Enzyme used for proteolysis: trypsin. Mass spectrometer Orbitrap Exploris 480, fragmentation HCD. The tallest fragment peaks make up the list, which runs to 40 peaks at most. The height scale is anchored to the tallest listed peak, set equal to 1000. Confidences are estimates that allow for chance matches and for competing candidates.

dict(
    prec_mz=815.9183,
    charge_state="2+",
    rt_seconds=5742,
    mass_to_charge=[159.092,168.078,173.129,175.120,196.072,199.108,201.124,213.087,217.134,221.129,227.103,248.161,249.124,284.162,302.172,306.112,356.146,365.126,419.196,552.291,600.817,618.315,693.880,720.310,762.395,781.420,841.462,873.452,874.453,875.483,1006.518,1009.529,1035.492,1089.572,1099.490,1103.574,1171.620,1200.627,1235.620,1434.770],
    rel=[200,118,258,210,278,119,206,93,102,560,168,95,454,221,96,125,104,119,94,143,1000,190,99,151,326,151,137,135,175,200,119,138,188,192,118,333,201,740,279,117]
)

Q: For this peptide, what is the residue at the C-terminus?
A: R, arginine.

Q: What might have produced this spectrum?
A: SLTEPPMIGTVC[+57.0215]LGR (99%)

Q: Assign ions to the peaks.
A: 173.13: a2; 175.12: y1; 199.11: int. EP-CO; 201.12: b2; 227.10: int. EP; 284.16: b3-H2O; 302.17: b3; 552.29: y10^2+; 600.82: y11^2+; 762.40: y7; 875.48: y8; 1006.52: y9; 1103.57: y10; 1200.63: y11